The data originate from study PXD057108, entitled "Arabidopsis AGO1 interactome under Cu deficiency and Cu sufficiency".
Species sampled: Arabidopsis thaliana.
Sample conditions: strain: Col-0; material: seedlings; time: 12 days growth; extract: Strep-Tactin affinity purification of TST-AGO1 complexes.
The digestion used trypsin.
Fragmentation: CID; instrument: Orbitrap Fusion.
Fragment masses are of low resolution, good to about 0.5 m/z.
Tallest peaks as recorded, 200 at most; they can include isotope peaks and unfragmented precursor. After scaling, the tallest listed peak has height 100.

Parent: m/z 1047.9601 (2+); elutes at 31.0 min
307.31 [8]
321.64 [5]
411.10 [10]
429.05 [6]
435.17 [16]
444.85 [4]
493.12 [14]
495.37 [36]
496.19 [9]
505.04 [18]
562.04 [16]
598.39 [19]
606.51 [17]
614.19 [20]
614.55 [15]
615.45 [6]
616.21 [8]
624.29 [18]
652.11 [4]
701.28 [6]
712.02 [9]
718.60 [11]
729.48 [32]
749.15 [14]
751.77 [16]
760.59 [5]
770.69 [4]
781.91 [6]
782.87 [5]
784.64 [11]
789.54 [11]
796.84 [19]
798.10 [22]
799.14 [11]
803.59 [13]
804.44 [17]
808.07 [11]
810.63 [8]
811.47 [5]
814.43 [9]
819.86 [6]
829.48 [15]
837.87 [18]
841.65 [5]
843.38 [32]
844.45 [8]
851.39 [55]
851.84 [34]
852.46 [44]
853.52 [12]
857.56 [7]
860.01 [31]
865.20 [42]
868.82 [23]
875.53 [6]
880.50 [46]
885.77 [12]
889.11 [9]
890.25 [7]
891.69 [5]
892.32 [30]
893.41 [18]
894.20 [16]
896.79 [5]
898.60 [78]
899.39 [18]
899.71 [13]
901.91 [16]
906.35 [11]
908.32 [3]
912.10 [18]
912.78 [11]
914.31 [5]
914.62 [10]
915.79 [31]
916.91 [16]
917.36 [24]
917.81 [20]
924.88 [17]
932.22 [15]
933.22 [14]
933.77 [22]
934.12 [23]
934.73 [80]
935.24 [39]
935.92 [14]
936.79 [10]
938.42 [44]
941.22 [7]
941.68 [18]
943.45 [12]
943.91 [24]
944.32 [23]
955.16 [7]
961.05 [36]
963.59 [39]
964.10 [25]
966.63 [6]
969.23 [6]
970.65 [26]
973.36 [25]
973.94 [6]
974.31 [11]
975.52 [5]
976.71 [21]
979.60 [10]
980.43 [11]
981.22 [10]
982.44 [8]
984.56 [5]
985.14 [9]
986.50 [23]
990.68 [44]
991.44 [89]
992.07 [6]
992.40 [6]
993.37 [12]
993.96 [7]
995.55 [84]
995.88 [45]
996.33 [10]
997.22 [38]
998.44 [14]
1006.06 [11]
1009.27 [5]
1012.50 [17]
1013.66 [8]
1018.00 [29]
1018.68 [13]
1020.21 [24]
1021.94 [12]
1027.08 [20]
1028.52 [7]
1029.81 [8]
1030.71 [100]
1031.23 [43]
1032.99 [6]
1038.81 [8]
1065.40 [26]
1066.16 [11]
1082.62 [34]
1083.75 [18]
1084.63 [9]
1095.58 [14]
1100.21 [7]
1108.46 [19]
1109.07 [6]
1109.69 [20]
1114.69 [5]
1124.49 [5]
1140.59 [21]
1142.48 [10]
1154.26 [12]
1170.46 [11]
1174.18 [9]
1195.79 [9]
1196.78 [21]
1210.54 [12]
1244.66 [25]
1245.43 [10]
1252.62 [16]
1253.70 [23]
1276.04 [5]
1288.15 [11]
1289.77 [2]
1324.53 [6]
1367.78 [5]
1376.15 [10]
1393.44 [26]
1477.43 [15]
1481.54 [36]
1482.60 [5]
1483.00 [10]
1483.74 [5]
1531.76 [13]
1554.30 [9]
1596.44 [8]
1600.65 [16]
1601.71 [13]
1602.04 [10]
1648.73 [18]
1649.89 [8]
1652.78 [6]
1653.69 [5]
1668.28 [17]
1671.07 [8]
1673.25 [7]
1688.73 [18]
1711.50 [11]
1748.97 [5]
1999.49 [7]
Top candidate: DGQQNANDGSIGSPMQSSSSK - strong
Modified residues: none
Elemental formula: C80H131N27O37S
Monoisotopic mass: 2093.8920 Da
Precursor error: +6.5 ppm
Matched intensity: 18%
Measured neutral mass: 2093.906 Da
Order not shown by the fragments: G2-Q4, N5-A6, P14-Q16, S17-K21
Marked peaks: {"495.37": "y5", "851.39": "y8 +PMQ", "938.42": "y9 +S", "995.55": "y10 +G", "1108.46": "y11 +I", "1195.79": "y12 +S", "598.39": "y12²⁺", "1252.62": "y13 +G", "1367.78": "y14 +D", "1481.54": "y15 +N", "990.68": "y20²⁺", "429.05": "b4", "614.19": "b6 +NA", "843.38": "b8 +ND", "1244.66": "b13", "1600.65": "b16 +PMQ", "411.10": "b4-H2O", "1082.62": "b11-H2O", "1140.59": "b12-NH3", "1324.53": "b14-NH3", "496.19": "y5+i", "844.45": "b8+i", "1083.75": "b11-H2O+i", "1482.60": "y15+i", "1601.71": "b16+i"}